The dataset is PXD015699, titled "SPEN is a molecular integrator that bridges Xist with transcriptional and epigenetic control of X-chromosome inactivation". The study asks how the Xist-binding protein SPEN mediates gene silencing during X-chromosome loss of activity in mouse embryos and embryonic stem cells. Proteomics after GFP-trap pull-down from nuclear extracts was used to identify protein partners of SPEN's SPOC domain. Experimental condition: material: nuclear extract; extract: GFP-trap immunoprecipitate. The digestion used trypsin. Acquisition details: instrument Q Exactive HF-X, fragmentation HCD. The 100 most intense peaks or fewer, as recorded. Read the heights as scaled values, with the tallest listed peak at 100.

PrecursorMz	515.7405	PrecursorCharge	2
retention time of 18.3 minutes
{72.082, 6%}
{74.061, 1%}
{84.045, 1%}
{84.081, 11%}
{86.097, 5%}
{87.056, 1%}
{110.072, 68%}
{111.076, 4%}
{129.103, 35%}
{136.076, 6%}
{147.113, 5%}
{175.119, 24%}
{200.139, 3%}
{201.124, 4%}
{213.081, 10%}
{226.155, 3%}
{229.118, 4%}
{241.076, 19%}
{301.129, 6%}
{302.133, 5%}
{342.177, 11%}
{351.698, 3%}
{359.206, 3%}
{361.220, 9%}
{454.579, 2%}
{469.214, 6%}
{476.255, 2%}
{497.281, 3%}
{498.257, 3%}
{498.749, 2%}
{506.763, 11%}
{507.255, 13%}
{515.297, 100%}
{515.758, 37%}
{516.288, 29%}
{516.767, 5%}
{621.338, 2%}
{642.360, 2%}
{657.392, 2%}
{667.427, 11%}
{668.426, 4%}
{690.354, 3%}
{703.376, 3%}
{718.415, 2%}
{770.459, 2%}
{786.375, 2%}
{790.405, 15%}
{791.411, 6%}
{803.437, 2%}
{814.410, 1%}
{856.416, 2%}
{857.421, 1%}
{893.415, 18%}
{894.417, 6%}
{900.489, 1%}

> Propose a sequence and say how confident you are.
{"HCSQVDSVR": "firm, 99%"}

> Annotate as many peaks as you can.
immonium V	72.082
immonium Q-NH3	84.045
immonium H	110.072
immonium H 13C	111.076
y1	175.119
a2	213.081
b2	241.076
internal-VDS	302.133
y3	361.220
y6	703.376
y7	790.405
y7 13C	791.411
y8	893.415
y8 13C	894.417

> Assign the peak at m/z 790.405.
The peak at m/z 790.405 is the ion y7, which here means the last 7 residues (SQVDSVR), charge 1+.

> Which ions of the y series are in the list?
y1, y3, y6, y7 and y8.

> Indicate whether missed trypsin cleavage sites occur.
No missed cleavages.

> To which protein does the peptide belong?
Src substrate cortactin (Cttn, Q60598), residues 111 to 119.